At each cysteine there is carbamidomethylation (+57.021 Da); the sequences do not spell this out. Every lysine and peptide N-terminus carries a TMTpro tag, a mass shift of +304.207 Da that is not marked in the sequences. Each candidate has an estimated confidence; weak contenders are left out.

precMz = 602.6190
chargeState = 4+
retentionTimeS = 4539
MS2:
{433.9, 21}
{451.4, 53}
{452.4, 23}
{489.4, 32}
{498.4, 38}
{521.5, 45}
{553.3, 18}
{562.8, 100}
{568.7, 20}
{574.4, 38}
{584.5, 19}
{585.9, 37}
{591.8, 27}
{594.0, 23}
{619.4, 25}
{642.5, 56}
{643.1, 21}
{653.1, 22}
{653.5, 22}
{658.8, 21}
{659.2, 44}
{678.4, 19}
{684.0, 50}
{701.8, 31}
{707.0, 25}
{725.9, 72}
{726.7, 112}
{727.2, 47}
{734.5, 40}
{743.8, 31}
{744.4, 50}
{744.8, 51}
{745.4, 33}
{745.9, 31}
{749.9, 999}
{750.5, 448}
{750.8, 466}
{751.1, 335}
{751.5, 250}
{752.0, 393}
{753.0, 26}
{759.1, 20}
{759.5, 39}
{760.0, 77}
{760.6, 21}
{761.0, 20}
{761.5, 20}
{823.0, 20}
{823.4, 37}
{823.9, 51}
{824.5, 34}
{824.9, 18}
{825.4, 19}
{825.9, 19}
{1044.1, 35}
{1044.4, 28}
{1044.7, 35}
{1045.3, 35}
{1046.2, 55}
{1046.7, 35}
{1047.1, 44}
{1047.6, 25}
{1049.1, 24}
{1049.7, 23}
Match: EKEELETGKK (fairly high)
PTMs: only the fixed ones | Bond coverage: 2 of 9 | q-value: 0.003 | Observed mass: 2406.447 Da | Residues the ladder does not order: E1-E4, L5-K9
Assignments:
* 451.4 = y1+
* 562.8 = b4++

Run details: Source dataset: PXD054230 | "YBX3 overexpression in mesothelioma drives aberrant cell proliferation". The sample analysed here came from Homo sapiens. Recorded for this sample: material: cultured cells; extract: OOPS interface (RNA-bound proteins); mixed conditions: mesothelioma patient-derived cell lines 7T, 8T, 13T and healthy primary control cells. The proteins were cleaved with trypsin. Mass spectrometer Orbitrap Fusion Lumos, fragmentation CID. Fragment tolerance: 0.5 m/z.